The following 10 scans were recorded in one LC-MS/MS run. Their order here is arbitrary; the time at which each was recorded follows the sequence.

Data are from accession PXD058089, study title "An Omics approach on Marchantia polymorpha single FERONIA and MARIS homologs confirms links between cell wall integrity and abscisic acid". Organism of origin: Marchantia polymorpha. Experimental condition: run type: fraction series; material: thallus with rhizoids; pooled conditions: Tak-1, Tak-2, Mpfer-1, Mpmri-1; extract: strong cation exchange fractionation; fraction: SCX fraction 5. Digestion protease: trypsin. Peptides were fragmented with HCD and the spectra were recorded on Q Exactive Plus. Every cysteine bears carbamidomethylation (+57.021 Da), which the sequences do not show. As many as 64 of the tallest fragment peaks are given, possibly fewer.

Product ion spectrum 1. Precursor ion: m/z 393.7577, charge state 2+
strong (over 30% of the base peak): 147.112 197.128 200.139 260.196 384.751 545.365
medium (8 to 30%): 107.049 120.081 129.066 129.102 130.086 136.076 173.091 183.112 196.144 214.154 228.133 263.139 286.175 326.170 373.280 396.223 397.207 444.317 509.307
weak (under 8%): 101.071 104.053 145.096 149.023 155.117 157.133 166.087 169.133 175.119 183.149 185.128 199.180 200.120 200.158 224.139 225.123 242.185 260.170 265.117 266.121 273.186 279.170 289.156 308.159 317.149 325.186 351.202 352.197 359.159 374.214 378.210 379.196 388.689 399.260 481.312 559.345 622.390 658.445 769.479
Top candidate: QITALLK
Probability: 0.99
Lower-ranked matches: none
Peak labels:
prec-H2O²⁺ 384.751
y1 147.112
y5 545.365
y2 260.196
y1-H2O 129.102
b5-H2O 509.307
y1-NH3 130.086
y4 444.317
b4-H2O 396.223
y3 373.280
a2 214.154
internal ITA 286.175
b3-NH3 326.170
internal TA 173.091
b4-NH3 397.207
b2-NH3 225.123
y5²⁺ 273.186
b2-H2O 224.139
internal TA-CO 145.096
y2-H2O 242.185
a1 101.071
b3-H2O 325.186
b6-H2O 622.390
internal ITAL 399.260
internal AL 185.128
y6 658.445
internal AL-CO 157.133
Eluted at 51.0 min

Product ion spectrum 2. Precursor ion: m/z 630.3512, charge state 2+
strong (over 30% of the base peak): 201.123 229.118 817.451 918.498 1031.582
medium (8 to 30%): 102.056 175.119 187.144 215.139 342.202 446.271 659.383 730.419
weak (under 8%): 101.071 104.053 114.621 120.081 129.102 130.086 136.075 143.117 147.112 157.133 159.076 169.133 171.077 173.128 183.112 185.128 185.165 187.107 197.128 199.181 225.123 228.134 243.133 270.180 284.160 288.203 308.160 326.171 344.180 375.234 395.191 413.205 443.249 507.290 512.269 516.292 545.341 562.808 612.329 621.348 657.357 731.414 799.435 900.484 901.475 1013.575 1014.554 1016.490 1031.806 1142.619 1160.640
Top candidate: VELTSANVASLR
Probability: 0.99
Lower-ranked matches: none
Peak labels:
b2 229.118
y9 918.498
y8 817.451
a2 201.123
y10 1031.582
y7 730.419
y6 659.383
y4 446.271
internal LT 215.139
b3 342.202
y1 175.119
internal LT-CO 187.144
imm E 102.056
y3 375.234
y5 545.341
y10-H2O²⁺ 507.290
internal LT-H2O 197.128
y10-H2O 1013.575
internal EL 243.133
b4 443.249
internal ELT-H2O 326.171
y10²⁺ 516.292
internal SA 159.076
y10-NH3 1014.554
y2 288.203
prec-H2O²⁺ 621.348
y11-H2O 1142.619
internal ELT 344.180
y9-H2O 900.484
internal EL-H2O 225.123
y9-NH3 901.475
b5-H2O 512.269
y8-H2O 799.435
Eluted at 64.5 min

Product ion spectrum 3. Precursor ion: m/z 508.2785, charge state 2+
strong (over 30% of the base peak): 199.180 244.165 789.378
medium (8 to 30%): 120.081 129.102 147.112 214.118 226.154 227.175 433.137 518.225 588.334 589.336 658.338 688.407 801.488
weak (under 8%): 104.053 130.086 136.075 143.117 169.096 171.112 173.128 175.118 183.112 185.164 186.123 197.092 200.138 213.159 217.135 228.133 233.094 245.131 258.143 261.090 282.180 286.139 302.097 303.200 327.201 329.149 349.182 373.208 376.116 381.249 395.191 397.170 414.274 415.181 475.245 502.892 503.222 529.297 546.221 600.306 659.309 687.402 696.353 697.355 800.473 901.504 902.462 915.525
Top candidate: LIMEDGIPK
Probability: 0.99
Lower-ranked matches: none
Peak labels:
a2 199.180
y2 244.165
y7 789.378
b2 227.175
y1-H2O 129.102
y6 658.338
y1 147.112
y2-H2O 226.154
internal MEDG 433.137
imm M 104.053
y8 902.462
y5 529.297
y4 414.274
internal GI-CO 143.117
internal ME 261.090
internal EDGI 415.181
internal DGI 286.139
internal IM-CO 217.135
internal MED 376.116
y1-NH3 130.086
internal GI 171.112
y7²⁺ 395.191
internal EDG 302.097
b6 659.309
internal ME-CO 233.094
internal IM 245.131
Likely also present: VNLVIGDGVK/2 at m/z 507.30, with b2 214.118, y3 303.200, b3 327.201, y6 588.334, y7 687.402
Eluted at 61.0 min

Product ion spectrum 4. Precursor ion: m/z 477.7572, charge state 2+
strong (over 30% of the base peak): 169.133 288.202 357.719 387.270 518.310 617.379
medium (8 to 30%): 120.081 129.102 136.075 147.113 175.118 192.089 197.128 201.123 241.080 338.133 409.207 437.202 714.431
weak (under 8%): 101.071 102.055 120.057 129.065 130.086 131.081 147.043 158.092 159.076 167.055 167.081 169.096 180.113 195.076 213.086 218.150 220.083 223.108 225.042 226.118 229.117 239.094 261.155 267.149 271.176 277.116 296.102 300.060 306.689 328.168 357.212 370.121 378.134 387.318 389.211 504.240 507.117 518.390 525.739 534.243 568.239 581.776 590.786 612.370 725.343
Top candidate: (pyro)-QEPVMVLR
Probability: 0.99
Lower-ranked matches: none
Peak labels:
y4 518.310
internal PV-CO 169.133
y6²⁺ 357.719
y5 617.379
y2 288.202
y3 387.270
b4 437.202
y6 714.431
internal PV 197.128
y1 175.118
b3 338.133
a4 409.207
b2 241.080
a2 213.086
y2-NH3 271.176
b5 568.239
internal PVM 328.168
imm E 102.055
imm Q 101.071
y1-NH3 158.092
Eluted at 77.3 min

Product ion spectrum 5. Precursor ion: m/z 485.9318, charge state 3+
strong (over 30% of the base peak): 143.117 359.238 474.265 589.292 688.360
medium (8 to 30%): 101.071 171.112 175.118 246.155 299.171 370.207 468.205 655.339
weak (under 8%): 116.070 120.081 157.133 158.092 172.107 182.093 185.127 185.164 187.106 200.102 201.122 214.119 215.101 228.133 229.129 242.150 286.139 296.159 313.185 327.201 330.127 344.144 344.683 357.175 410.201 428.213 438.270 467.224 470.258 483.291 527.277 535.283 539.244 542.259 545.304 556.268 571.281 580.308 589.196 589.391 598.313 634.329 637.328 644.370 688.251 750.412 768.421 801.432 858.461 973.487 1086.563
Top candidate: AVQALDGLVDDLAR
Probability: 0.99
Lower-ranked matches: none
Peak labels:
y5 589.292
y6 688.360
y4 474.265
y3 359.238
a2 143.117
y1 175.118
b7 655.339
b2 171.112
b3 299.171
y2 246.155
b4 370.207
imm Q 101.071
y8 858.461
internal LDG 286.139
y9 973.487
internal QALD 428.213
internal VD 215.101
y12-H2O²⁺ 634.329
internal ALDG 357.175
b6 598.313
internal VD-CO 187.106
b5 483.291
internal QA 200.102
internal AL 185.127
internal VDD 330.127
b7-H2O 637.328
internal QAL 313.185
internal AL-CO 157.133
b6-H2O 580.308
y5-H2O 571.281
b8 768.421
y6²⁺ 344.683
internal VQ 228.133
internal QA-CO 172.107
y10-NH3²⁺ 535.283
b8-H2O 750.412
y2-NH3 229.129
y1-NH3 158.092
internal DDL 344.144
Eluted at 86.4 min

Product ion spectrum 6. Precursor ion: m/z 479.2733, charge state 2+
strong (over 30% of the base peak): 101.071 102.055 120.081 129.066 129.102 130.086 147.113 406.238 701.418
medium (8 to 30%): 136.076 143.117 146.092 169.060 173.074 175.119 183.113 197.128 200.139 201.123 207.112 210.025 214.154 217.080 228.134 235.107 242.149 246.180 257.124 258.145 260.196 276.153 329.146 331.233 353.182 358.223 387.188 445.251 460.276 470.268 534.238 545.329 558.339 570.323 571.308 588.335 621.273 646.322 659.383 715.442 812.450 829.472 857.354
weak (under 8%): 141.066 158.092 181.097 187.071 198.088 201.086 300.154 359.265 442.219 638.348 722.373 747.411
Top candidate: GAQIQEALK
Probability: 0.99
Lower-ranked matches: none
Peak labels:
a2 101.071
y1-H2O 129.102
y1 147.113
b2 129.066
y1-NH3 130.086
y6 701.418
imm E 102.055
y7-H2O²⁺ 406.238
b3 257.124
y5 588.335
y7-NH3 812.450
y3 331.233
y5-NH3 571.308
y4 460.276
y2 260.196
y7 829.472
internal QEA 329.146
prec-H2O²⁺ 470.268
internal QI 242.149
internal QI-CO 214.154
b4-NH3 353.182
y5-H2O 570.323
internal EA 201.086
Eluted at 34.7 min

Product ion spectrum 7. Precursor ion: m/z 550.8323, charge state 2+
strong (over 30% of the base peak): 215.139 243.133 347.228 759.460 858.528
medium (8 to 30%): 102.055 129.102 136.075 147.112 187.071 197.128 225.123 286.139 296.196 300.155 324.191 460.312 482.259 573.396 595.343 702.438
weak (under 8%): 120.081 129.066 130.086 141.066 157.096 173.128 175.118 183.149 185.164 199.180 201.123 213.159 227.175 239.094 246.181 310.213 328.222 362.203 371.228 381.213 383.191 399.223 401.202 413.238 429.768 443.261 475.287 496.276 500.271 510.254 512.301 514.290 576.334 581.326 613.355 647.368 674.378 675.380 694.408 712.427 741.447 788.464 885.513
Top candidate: ELVGELITVK
Probability: 0.99
Lower-ranked matches: none
Peak labels:
y7 759.460
a2 215.139
b2 243.133
y8 858.528
y3 347.228
y5 573.396
y1 147.112
b2-H2O 225.123
y4 460.312
internal GEL 300.155
y6 702.438
b3-H2O 324.191
internal VGE 286.139
internal GE 187.071
y1-H2O 129.102
a1 102.055
y2 246.181
y1-NH3 130.086
internal VG 157.096
b4 399.223
b4-H2O 381.213
b5-H2O 510.254
internal LV-CO 185.164
y7-H2O 741.447
internal GELI 413.238
internal TV 201.123
internal TV-CO 173.128
internal LI 227.175
internal LV 213.159
y7-H2O²⁺ 371.228
y8²⁺ 429.768
internal LI-CO 199.180
internal LIT 328.222
internal LIT-H2O 310.213
Eluted at 77.6 min

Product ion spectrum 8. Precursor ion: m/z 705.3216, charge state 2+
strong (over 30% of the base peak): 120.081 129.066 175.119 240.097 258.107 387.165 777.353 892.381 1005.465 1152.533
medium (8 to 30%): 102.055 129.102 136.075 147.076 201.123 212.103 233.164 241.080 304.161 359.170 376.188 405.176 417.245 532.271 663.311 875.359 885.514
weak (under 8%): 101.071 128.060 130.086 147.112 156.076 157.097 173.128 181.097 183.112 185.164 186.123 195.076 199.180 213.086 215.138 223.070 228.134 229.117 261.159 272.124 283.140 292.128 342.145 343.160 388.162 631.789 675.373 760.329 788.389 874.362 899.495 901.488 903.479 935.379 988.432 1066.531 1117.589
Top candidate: EQFLDNMDLER
Probability: 0.99
Lower-ranked matches: none
Peak labels:
y7 892.381
imm F 120.081
y9 1152.533
b2-H2O 240.097
y6 777.353
y8 1005.465
b3-H2O 387.165
b2 258.107
y1 175.119
y3 417.245
y4 532.271
a1 102.055
internal FL-CO 233.164
b3 405.176
y5 663.311
y7-NH3 875.359
b2-NH3 241.080
internal FLD 376.188
internal LD-CO 201.123
y2 304.161
internal FL 261.159
internal LD 229.117
y6-NH3 760.329
imm Q 101.071
y10-H2O²⁺ 631.789
y8-NH3 988.432
internal LDN 343.160
y7-H2O 874.362
Eluted at 76.2 min

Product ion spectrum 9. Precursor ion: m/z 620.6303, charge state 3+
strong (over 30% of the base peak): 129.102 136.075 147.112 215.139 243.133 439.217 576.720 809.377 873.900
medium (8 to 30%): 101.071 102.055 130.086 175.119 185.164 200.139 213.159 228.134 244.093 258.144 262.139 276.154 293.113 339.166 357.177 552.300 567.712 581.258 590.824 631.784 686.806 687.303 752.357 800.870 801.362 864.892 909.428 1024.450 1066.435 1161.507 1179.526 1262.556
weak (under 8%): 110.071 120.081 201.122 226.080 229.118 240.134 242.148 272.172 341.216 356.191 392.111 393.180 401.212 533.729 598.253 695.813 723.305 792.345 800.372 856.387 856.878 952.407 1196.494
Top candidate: IENLQTHDNNEIYEK
Probability: 0.99
Lower-ranked matches: none
Peak labels:
a2 215.139
y14²⁺ 873.900
b2 243.133
y13²⁺ 809.377
y1 147.112
y3 439.217
imm Y 136.075
y1-H2O 129.102
y12²⁺ 752.357
y14-H2O²⁺ 864.892
y2 276.154
y10 1262.556
y9 1161.507
imm Q 101.071
y11-NH3²⁺ 687.303
y1-NH3 130.086
y2-H2O 258.144
internal NL-CO 200.139
b3 357.177
imm E 102.055
y13-NH3²⁺ 800.870
internal EN 244.093
internal NL 228.134
y8 1024.450
y7 909.428
b10 1179.526
y9²⁺ 581.258
y11-H2O²⁺ 686.806
y4 552.300
y10²⁺ 631.784
b3-H2O 339.166
internal YE 293.113
internal NLQ 356.191
y11²⁺ 695.813
y13-H2O²⁺ 800.372
internal EN-H2O 226.080
internal LQ 242.148
imm H 110.071
Eluted at 41.9 min

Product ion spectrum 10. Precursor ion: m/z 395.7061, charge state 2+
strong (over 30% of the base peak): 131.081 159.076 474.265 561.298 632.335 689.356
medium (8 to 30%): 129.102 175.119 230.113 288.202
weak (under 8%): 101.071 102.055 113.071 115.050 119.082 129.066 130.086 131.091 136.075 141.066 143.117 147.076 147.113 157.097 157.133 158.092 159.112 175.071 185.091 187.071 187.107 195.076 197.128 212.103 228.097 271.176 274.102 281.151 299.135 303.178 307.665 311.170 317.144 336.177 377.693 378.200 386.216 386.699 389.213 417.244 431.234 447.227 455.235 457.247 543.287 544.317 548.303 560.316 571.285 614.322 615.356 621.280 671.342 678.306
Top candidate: TGASGEIR
Probability: 0.99
Lower-ranked matches: none
Peak labels:
b2 159.076
y5 561.298
y7 689.356
y6 632.335
a2 131.081
y4 474.265
y2 288.202
b3 230.113
y1 175.119
internal GA-CO 101.071
internal GA 129.066
y7-H2O²⁺ 336.177
b2-H2O 141.066
b3-H2O 212.103
y7-H2O 671.342
prec-H2O²⁺ 386.699
y5²⁺ 281.151
y1-NH3 158.092
y2-NH3 271.176
y3 417.244
internal SGE 274.102
b4-H2O 299.135
y6-H2O 614.322
y6-H2O²⁺ 307.665
internal GE 187.071
y5-H2O 543.287
b4 317.144
imm E 102.055
Eluted at 8.2 min